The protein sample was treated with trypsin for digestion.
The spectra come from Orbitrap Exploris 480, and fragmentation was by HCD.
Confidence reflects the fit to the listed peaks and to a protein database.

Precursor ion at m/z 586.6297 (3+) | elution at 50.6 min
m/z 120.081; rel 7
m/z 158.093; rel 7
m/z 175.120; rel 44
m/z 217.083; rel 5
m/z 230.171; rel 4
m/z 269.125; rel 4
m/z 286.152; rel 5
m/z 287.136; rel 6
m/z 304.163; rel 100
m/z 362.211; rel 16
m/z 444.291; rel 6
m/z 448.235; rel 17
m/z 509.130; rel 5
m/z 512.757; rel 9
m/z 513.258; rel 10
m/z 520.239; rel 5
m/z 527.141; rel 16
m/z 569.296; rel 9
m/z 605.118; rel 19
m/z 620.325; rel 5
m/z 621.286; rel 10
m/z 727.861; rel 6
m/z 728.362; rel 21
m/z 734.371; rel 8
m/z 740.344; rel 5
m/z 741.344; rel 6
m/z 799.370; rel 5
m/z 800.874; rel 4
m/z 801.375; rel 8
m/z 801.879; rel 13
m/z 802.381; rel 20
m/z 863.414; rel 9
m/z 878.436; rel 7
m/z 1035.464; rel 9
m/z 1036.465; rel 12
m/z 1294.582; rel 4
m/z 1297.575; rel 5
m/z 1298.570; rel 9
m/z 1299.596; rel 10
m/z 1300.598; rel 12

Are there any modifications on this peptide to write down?
Yes. Mods: a TMTpro tag on the N-terminus.

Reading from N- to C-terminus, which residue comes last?
The residue is arginine (R).

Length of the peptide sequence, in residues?
Number of residues: 12.

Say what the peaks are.
175.120 is y1, 304.163 is y2, 520.239 is y4, 621.286 is y5, 734.371 is y6, 863.414 is y7, 1035.464 is y9, 362.211 is b3²⁺, 448.235 is b5²⁺, 512.757 is b6²⁺, 569.296 is b7²⁺, 727.861 is b10²⁺, 158.093 is y1-NH3, 286.152 is y2-H2O, 287.136 is y2-NH3, 878.436 is b5-NH3, 217.083 is TD internal, 120.081 is imm(F), 513.258 is b6²⁺ isotope

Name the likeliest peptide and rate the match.
  [TMTpro]-RFDGDELTTDER 0.99

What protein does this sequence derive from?
Zinc finger ZZ-type and EF-hand domain-containing protein 1 (Zzef1, Q5SSH7), residues 2465 to 2476.

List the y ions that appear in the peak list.
y1, y2, y4, y5, y6, y7 and y9.

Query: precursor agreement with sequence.
That is an error of +6.8 ppm, since the calculated m/z is 586.6257.

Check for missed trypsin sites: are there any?
After R1; 1 in total.